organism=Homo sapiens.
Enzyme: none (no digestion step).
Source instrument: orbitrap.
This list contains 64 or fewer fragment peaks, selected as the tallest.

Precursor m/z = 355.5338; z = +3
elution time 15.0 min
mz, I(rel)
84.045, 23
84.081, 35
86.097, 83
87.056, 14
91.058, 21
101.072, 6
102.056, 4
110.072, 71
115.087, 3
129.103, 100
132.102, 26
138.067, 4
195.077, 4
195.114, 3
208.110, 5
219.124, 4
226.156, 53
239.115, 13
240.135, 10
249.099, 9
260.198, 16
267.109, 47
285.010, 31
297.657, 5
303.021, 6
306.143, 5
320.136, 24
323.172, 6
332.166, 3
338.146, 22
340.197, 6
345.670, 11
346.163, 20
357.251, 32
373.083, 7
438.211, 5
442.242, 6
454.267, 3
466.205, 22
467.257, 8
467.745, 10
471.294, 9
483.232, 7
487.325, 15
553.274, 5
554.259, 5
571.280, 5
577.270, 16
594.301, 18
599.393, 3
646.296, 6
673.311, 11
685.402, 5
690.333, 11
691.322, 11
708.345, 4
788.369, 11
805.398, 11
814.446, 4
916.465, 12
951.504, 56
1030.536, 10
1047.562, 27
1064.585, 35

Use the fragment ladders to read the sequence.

The precursor at m/z 355.5338 with charge 3+ has a neutral mass of 1063.580 Da.

y ladder as read from the C-terminus, with water plus a proton (19.018) as the base:
y1 132.102: +113.084 = L/I
y2 260.198: +128.096 = K
y3 357.251: +97.053 = P
y4 471.294: +114.043 = N
y5 599.393: +128.099 = K
Difference between MH+ and the last y ion: 465.19 = an open gap

b-ion ladder, read starting at the N-terminus, from a single proton (1.007):
b2 267.109: +266.102 = a gap that could be E + H
b3 338.146: +71.037 = A
b4 466.205: +128.059 = Q
b5 594.301: +128.096 = K
b6 708.345: +114.044 = N
b7 805.398: +97.053 = P
From the last b ion to the whole peptide (MH+, less water): 241.18 = a gap that could be K + L/I

Together the steps give <266.102>AQKNPKL, with each open stretch written as its mass. L stands for leucine or isoleucine, which have the same mass.

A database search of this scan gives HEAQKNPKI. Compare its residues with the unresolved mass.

Gap 266.102 -> HE (266.102)
Its calculated mass is 1063.577 Da, and the precursor gives 1063.580.

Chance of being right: 99%
Ions assigned: immonium E-H2O 84.045, immonium K-NH3 84.081, immonium L/I 86.097, immonium N 87.056, immonium Q 101.072, immonium E 102.056, immonium H 110.072, y1 132.102, internal PK 226.156, a2 239.115, b2-H2O 249.099, y2 260.198, b2 267.109, b5++ 297.657, b3-H2O 320.136, b3 338.146, internal KNP 340.197, b6-H2O++ 345.670, b6-NH3++ 346.163, y3 357.251, a4 438.211, internal AQKN 442.242, y4-NH3 454.267, b4 466.205, y4 471.294, b5-NH3 577.270, b5 594.301, y5 599.393, b6-H2O 690.333, b6-NH3 691.322, b6 708.345, b7-NH3 788.369, b7 805.398, b8-NH3 916.465, parent 1064.585